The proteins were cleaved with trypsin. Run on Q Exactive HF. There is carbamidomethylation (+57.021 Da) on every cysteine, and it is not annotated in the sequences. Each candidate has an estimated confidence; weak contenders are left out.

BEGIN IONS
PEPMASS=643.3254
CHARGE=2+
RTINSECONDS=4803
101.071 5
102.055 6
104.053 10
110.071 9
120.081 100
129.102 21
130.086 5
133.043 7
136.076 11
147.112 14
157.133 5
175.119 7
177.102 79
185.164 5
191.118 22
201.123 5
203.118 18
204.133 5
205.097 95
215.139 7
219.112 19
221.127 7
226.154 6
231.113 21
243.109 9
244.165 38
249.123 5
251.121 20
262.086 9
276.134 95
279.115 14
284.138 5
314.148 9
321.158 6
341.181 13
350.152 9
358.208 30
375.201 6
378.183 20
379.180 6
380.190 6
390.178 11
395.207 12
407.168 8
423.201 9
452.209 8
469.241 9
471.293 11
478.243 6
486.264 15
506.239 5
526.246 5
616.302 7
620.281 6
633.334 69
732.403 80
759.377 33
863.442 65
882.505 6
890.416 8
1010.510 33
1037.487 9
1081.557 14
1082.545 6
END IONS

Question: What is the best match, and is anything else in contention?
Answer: GFAFMVFQNPK
Confidence: very high

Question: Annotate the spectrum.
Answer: 120.081 imm. F, 276.134 b3, 205.097 b2, 732.403 y6, 177.102 a2, 633.334 y5, 863.442 y7, 244.165 y2, 1010.510 y8, 358.208 y3, 191.118 int. FA-CO, 129.102 y1-H2O, 231.113 int. MV, 251.121 int. FM-CO, 378.183 int. FMV, 219.112 int. FA, 486.264 y4, 1081.557 y9, 279.115 int. FM, 147.112 y1, 341.181 y3-NH3, 395.207 a4, 390.178 int. FQN, 104.053 imm. M, 469.241 y4-NH3, 243.109 int. QN, 423.201 b4, 350.152 int. AFM, 616.302 y5-NH3, 226.154 y2-H2O, 375.201 int. VFQ, 506.239 int. MVFQ, 101.071 imm. Q, 130.086 y1-NH3